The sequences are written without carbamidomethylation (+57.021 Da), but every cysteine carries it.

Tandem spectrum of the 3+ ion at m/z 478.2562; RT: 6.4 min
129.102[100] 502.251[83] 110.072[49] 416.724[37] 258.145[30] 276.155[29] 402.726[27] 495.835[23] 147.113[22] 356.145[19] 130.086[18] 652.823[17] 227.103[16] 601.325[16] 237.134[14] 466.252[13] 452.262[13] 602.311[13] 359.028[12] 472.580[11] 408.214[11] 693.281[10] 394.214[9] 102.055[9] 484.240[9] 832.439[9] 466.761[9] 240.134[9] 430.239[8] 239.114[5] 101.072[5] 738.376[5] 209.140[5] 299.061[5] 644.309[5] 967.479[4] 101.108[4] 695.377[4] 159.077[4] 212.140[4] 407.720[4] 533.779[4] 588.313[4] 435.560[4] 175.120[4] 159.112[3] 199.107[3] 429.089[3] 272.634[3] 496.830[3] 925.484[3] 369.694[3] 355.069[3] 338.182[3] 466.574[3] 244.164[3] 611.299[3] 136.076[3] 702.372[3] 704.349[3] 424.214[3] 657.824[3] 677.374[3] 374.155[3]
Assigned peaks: {"147.113": "y(1)", "276.155": "y(2)", "502.251": "y(4)", "601.325": "y(5)", "738.376": "y(6)", "369.694": "y(6)++", "967.479": "y(8)", "484.240": "y(8)++", "533.779": "y(9)++", "602.311": "y(10)++", "652.823": "y(11)++", "435.560": "y(11)+++", "695.377": "b(6)", "832.439": "b(7)", "416.724": "b(7)++", "466.252": "b(8)++", "129.102": "y(1)-H2O", "130.086": "y(1)-NH3", "258.145": "y(2)-H2O", "644.309": "y(11)-NH3++", "212.140": "b(2)-H2O", "677.374": "b(6)-H2O", "407.720": "b(7)-H2O++", "408.214": "b(7)-NH3++", "101.108": "a(1)", "472.580": "precursor-NH3+++", "199.107": "int. PE-CO", "209.140": "int. HV-CO", "227.103": "int. PE", "237.134": "int. HV", "239.114": "int. TH", "338.182": "int. THV", "356.145": "int. PEE", "101.072": "imm(Q)", "102.055": "imm(E)", "110.072": "imm(H)"}
Best match: KTHVTQHVPEEK (prob. 0.99)
Calculated monoisotopic mass: 1431.7470 Da | Precursor error: -0.2 ppm | Bond coverage: 9 of 11 | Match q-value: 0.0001 | Source protein: Flagella associated protein (GL50803_0041512, A0A644FDU4) | Protein positions: 308-319 | Taxon: Giardia intestinalis | Neutral mass: 1431.747 Da

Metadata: Derived from Giardia lamblia ATCC 50803. The sample: material: trophozoite cells; medium: TYI-S-33; strain: WB-C6; genotype: parental, metronidazole sensitive. enzyme=trypsin. Recorded with HCD fragmentation (instrument: Q Exactive Plus).